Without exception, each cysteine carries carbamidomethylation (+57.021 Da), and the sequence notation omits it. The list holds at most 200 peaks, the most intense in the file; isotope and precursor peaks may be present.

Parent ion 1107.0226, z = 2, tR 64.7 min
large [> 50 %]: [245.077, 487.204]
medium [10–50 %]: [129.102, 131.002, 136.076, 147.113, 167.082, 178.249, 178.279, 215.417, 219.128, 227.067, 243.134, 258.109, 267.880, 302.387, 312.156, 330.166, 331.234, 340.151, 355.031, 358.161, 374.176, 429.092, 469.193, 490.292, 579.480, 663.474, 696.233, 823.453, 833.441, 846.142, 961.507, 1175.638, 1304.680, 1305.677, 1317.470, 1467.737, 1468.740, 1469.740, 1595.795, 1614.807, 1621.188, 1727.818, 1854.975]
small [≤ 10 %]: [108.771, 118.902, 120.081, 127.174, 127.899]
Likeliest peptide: [+42.0106]-SDLEMQYETLQEELMALK (0.75)
Precursor neutral mass: 2212.031 Da
Annotated peaks:
y1-H2O 129.10
imm. Y 136.08
y1 147.11
b2-H2O 227.07
int. LE 243.13
b2 245.08
int. QE 258.11
a3 330.17
y3 331.23
b3-H2O 340.15
b3 358.16
int. LEM 374.18
b4-H2O 469.19
b4 487.20
y7 833.44
y8 961.51
y10 1175.64
y11 1304.68
y11 iso1 1305.68
y12 1467.74
y12 iso1 1468.74
y12 iso2 1469.74
y13 1595.80

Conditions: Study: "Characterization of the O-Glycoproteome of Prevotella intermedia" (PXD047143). Sample organism: Prevotella intermedia ATCC 25611 = DSM 20706. Cells lysed and fractionated; SDS-PAGE into 12 gel segments, in-gel trypsin digestion; Dionex UHPLC with Orbitrap Fusion Lumos, FAIMS, HCD/CID/ETD/EThcD. Experimental condition: strain: ATCC 25611. Proteolysis was carried out with trypsin. Which instrument? Orbitrap Fusion Lumos.